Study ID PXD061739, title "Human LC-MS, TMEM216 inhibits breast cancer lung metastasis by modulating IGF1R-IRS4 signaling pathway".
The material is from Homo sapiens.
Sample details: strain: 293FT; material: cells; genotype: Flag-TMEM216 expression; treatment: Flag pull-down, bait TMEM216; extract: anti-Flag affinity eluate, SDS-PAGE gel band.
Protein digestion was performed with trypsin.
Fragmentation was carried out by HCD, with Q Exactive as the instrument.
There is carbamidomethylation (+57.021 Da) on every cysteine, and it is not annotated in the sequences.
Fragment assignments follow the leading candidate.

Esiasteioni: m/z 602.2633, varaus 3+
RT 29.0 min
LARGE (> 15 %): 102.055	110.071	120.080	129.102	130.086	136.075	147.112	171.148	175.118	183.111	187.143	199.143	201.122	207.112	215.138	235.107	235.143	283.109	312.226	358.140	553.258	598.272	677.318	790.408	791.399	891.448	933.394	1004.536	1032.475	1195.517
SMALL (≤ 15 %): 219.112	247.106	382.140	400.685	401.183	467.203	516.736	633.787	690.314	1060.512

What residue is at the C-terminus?
Lysine (K).

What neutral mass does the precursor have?
Subtract 1.00728 from the m/z and multiply the result by 3: 1803.768 Da.

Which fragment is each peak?
  147.112 y(1)
  553.258 y(5)
  690.314 y(6)
  933.394 y(8)
  467.203 y(8)^2+
  1032.475 y(9)
  516.736 y(9)^2+
  1195.517 y(10)
  598.272 y(10)^2+
  633.787 y(11)^2+
  129.102 y(1)-18
  130.086 y(1)-17
  400.685 y(7)-18^2+
  401.183 y(7)-17^2+
  358.140 b(3)-18
  102.055 a(1)
  201.122 a(2)
  207.112 internal YA-28
  235.107 internal YA
  382.140 internal M(ox)YA
  110.071 imm. H
  120.080 imm. F
  136.075 imm. Y

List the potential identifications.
{"EVM(ox)YAYVDQHDFSGK": "99%"}

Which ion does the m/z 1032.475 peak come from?
What appears at m/z 1032.475 is y(9), namely the last 9 residues (VDQHDFSGK), charge 1+.

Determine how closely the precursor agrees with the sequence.
The m/z calculates to 602.2664, so the error is -5.2 ppm.

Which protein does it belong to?
Brefeldin A-inhibited guanine nucleotide-exchange protein 1 (ARFGEF1, Q9Y6D6), residues 761 to 775.

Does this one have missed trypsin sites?
None.